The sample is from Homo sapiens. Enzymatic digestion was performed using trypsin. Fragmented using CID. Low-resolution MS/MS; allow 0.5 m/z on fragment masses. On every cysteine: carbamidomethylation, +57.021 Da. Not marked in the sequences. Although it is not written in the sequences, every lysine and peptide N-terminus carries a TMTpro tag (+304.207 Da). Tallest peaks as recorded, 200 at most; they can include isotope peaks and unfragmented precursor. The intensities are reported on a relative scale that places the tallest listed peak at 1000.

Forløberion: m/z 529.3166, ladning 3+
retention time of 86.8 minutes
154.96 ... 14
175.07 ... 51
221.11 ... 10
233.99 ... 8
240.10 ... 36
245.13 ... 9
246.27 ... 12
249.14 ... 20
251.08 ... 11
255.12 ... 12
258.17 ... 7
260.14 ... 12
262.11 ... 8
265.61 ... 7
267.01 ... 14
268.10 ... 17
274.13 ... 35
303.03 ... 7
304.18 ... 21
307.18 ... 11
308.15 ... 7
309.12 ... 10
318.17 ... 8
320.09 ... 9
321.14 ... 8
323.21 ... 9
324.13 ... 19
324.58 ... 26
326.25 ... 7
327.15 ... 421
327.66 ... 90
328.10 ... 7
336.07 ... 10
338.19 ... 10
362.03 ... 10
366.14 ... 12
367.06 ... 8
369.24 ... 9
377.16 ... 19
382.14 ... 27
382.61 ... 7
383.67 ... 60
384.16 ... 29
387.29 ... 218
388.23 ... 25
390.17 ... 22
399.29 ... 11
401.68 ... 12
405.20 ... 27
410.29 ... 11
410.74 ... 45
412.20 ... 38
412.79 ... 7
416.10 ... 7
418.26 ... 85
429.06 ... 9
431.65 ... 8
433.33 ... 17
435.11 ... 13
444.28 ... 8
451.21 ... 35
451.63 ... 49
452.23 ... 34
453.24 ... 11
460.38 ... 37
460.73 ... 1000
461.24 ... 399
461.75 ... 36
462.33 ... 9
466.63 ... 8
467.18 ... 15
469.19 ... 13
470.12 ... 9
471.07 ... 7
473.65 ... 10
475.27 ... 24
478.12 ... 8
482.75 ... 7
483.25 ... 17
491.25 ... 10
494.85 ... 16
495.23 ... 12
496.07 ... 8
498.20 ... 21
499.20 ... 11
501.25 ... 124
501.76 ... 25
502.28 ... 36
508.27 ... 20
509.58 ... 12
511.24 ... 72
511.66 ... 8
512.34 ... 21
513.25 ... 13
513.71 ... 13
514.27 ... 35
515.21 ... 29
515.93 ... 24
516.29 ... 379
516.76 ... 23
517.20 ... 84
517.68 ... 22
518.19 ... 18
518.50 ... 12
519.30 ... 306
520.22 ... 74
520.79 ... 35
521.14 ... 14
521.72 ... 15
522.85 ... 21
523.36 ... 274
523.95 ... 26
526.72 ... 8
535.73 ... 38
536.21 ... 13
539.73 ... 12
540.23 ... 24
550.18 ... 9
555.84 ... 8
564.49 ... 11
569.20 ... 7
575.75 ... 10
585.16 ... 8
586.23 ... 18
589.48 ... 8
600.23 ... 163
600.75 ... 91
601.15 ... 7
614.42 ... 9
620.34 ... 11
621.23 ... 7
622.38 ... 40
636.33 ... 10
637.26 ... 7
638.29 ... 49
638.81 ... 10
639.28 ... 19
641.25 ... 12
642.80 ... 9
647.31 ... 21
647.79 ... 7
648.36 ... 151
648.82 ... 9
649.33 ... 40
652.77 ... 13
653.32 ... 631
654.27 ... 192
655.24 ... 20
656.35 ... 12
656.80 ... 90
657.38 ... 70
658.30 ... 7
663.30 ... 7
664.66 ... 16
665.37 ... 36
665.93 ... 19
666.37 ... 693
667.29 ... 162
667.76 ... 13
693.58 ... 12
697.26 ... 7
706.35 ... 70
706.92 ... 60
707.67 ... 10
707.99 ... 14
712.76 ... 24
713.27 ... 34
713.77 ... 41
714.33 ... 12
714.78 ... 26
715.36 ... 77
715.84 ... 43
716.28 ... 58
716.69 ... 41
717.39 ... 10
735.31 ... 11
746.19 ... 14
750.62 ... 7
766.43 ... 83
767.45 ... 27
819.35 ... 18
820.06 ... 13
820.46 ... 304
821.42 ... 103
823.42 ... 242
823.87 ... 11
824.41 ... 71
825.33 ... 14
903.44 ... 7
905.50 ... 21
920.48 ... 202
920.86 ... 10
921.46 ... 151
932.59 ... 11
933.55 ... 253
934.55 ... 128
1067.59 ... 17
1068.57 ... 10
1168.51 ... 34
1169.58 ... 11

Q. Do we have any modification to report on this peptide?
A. Nope.

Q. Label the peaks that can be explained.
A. 460.73 is y8²⁺, 666.37 is b3, 653.32 is y5, 327.15 is y5²⁺, 516.29 is y4, 519.30 is b2, 820.46 is b5, 523.36 is parent-H2O³⁺, 933.55 is b6, 823.42 is y7, 387.29 is y3, 920.48 is y8, 654.27 is y5 iso1, 600.23 is b8²⁺, 667.29 is b3 iso1, 934.55 is b6 iso1, 501.25 is b2-H2O, 821.42 is b5 iso1, 656.80 is b9²⁺, 418.26 is b1, 766.43 is y6, 520.22 is b2 iso1, 706.35 is b10²⁺, 383.67 is y6²⁺, 175.07 is y1, 638.29 is a3, 410.74 is b5²⁺, 412.20 is y7²⁺, 274.13 is y2, 1168.51 is y10, 767.45 is y6 iso1, 388.23 is y3 iso1, 1169.58 is y10 iso1

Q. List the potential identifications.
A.
#1 ITFPGLHELVR (99%)